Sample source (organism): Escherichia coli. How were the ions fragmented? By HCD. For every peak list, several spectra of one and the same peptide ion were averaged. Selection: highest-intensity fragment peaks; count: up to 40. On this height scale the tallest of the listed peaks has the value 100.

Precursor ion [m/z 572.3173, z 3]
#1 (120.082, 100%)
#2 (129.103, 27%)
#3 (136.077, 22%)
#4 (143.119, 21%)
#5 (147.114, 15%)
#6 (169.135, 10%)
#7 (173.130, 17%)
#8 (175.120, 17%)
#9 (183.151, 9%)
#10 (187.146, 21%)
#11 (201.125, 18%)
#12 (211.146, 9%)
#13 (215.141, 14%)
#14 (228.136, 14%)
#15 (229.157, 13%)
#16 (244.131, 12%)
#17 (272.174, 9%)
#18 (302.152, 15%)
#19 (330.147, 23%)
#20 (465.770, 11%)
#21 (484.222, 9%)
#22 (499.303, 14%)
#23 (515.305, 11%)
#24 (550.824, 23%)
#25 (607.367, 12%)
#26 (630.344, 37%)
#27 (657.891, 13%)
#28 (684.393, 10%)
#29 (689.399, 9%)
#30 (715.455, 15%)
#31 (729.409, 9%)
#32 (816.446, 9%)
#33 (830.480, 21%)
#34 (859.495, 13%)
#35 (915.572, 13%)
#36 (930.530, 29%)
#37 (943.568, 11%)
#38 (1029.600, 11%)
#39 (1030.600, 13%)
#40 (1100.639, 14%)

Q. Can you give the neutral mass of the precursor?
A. 1713.930 Da = 3 × (m/z − 1.00728).

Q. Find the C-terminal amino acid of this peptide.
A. Lysine, written K.

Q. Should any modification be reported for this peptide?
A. Yes, cyclisation to pyroglutamate on E1.

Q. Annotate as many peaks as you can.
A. [(120.082, "immonium F"), (129.103, "y1-18"), (147.114, "y1"), (187.146, "internal-TI-28"), (215.141, "internal-TI"), (244.131, "internal-DK"), (302.152, "a3"), (330.147, "b3"), (465.770, "y9^2"), (484.222, "b5-18"), (515.305, "y10^2"), (550.824, "y11^2"), (607.367, "y12^2"), (657.891, "y13^2"), (859.495, "y8"), (930.530, "y9"), (1029.600, "y10"), (1030.600, "y10 iso1"), (1100.639, "y11")]

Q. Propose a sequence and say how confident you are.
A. E[-18.0106]AFATIAVAADKVDALK [0.99]

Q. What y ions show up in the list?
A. y1, y8, y9, y10, y11, y12 and y13.

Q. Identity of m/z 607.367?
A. Assignment for m/z 607.367: y12^2, i.e. the last 12 residues (IAVAADKVDALK), charge 2+.

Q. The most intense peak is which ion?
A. The signal at m/z 120.082 corresponds to immonium F, namely the immonium ion of phenylalanine.

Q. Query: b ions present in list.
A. b3.